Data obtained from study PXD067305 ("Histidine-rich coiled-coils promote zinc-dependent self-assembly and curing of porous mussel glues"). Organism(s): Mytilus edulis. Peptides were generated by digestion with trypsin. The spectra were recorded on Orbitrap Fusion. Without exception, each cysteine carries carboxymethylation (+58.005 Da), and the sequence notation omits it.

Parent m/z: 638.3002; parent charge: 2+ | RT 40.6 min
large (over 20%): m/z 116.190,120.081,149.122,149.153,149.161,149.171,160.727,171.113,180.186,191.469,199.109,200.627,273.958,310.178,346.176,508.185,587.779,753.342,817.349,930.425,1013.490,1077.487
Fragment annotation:
  310.18 y2
  587.78 y10++
  817.35 y7
  171.11 a2
  346.18 b3
  753.34 y7-CH4SO
  120.08 imm. F
  1077.49 y9
  930.43 y8
  199.11 b2
Proposed peptide: TPFLM[Oxidation]SGTDYK 99%
PTMs: oxidation on M5 | Molecular formula: C57H86N12O19S | Bonds covered: 5 of 10 | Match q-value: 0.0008 | From protein: acetyl-CoA C-acyltransferase (MEDL_21777, A0A8S3RL88) | Position in protein: 57-67 | Neutral mass: 1274.586 Da | Order not shown by the fragments: M5-D9, Y10-K11